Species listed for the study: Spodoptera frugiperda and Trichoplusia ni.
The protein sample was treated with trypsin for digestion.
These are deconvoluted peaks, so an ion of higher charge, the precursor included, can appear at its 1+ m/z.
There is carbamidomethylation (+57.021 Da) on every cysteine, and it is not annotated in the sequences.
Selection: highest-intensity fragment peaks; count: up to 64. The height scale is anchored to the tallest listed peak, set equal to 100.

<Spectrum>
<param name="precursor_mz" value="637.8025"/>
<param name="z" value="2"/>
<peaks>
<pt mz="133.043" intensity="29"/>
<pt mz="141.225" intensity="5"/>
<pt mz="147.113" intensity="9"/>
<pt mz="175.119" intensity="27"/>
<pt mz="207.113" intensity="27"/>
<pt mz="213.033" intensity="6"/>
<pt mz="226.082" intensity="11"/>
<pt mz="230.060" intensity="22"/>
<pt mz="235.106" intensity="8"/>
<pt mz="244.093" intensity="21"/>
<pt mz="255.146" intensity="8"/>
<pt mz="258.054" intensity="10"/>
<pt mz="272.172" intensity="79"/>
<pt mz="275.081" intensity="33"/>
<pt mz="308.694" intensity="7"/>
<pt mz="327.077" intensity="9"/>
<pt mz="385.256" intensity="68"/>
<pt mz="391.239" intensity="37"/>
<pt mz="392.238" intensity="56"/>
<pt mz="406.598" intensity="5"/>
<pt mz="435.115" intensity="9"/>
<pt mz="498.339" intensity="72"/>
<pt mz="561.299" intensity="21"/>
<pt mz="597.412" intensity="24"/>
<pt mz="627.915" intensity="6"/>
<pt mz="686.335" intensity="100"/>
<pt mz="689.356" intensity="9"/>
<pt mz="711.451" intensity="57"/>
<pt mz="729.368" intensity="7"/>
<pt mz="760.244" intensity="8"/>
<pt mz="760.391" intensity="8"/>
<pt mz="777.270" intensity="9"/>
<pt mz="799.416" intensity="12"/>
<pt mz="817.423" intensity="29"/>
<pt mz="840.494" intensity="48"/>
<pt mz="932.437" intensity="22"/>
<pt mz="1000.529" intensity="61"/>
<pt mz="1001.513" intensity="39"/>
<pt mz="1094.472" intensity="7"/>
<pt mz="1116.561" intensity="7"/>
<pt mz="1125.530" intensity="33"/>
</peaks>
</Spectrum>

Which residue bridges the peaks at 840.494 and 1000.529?
The residue mass of cysteine (C) with carbamidomethylation is 160.031, which matches the gap of 160.035.

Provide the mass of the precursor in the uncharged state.
1273.590 Da, which is the difference m/z − 1.00728 multiplied by 2.

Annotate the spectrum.
  175.119 y1
  272.172 y2
  385.256 y3
  498.339 y4
  597.412 y5
  711.451 y6
  840.494 y7
  1000.529 y8
  275.081 b2
  435.115 b3
  777.270 b6
  255.146 y2-NH3
  258.054 b2-NH3
  760.244 b6-NH3
  133.043 a1
  226.082 int(EN-H2O)
  244.093 int(EN)

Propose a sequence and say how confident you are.
CNCENVILPR
Probability: 99%

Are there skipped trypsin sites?
Missed cleavages: none.